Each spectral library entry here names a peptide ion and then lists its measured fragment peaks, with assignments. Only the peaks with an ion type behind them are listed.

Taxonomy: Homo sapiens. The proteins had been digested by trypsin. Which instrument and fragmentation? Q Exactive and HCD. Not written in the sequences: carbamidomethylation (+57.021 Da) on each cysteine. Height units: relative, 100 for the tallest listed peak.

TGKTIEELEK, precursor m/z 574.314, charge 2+
102.055,6[imm E] 129.102,100[y1-H2O] 130.086,12[y1-NH3] 131.082,3[a2] 147.113,24[y1]
159.076,5[b2] 186.124,27[internal GK] 215.139,4[internal TI] 243.134,3[internal IE] 258.145,12[y2-H2O]
259.093,2[internal EE] 269.161,5[b3-H2O] 276.155,11[y2] 287.171,14[b3] 370.208,4[b4-H2O]
372.176,6[internal IEE] 388.219,13[b4] 389.240,10[y3] 473.225,7[internal TIEE] 483.291,3[b5-H2O]
486.272,3[y8-H2O 2+] 486.765,4[y8-NH3 2+] 495.279,21[y8 2+] 500.270,2[y4-H2O] 501.303,5[b5]
514.784,6[y9-H2O 2+] 518.281,10[y4] 523.790,13[y9 2+] 565.308,16[p-H2O 2+] 612.333,2[b6-H2O]
629.314,4[y5-H2O] 630.349,4[b6] 647.323,20[y5] 741.376,4[b7-H2O] 759.387,9[b7]
760.407,35[y6] 843.445,14[y7-H2O] 854.460,3[b8-H2O] 861.455,80[y7] 872.473,6[b8]
989.548,7[y8] 1001.514,6[b9] 1046.572,4[y9]
Chance of being right: 0.99

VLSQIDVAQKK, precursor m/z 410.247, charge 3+
101.071,22[imm Q] 129.102,33[y1-H2O] 130.086,9[y1-NH3] 147.113,14[y1] 173.128,15[internal LS-CO]
185.165,100[a2] 187.108,7[internal DV-CO] 188.103,5[internal SQ-CO] 198.087,6[internal SQ-H2O] 200.103,10[internal AQ]
201.123,10[internal LS] 213.160,26[b2] 215.103,7[internal DV] 216.098,99[internal SQ] 229.119,4[internal ID]
257.161,6[internal QK] 257.197,5[y2-H2O] 275.208,24[y2] 286.139,6[internal DVA] 287.189,6[y5 2+]
299.172,5[internal VAQ] 311.171,14[internal LSQ-H2O] 328.186,4[internal IDV] 329.182,14[internal LSQ] 385.256,9[y3-H2O]
386.239,8[y3-NH3] 401.245,6[y7 2+] 403.266,12[y3] 414.198,7[internal DVAQ] 428.248,6[b4]
444.208,7[internal SQID] 456.268,17[y8-H2O 2+] 456.762,24[y8-NH3 2+] 465.274,6[y8 2+] 474.303,46[y4]
508.790,37[y9 2+] 556.326,4[y10-H2O 2+] 565.331,10[y10 2+] 573.371,41[y5] 670.389,5[y6-H2O]
671.371,5[y6-NH3] 688.398,95[y6] 783.471,4[y7-H2O] 801.481,93[y7] 912.516,10[y8-NH3]
929.539,8[y8] 1016.572,10[y9]
Chance of being right: 0.99

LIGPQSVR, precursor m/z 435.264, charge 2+
101.071,6[imm Q] 127.087,5[internal GP-CO] 155.081,4[internal GP] 158.092,3[y1-NH3] 175.119,27[y1]
199.180,43[a2] 226.119,3[internal PQ] 227.175,5[b2] 293.669,12[y5 2+] 322.179,4[y6 2+]
361.219,8[y3] 378.723,2[y7 2+] 472.252,3[y4-NH3] 489.277,7[y4] 586.330,11[y5]
626.326,5[y6-NH3] 643.351,100[y6] 756.431,7[y7]
Chance of being right: 0.99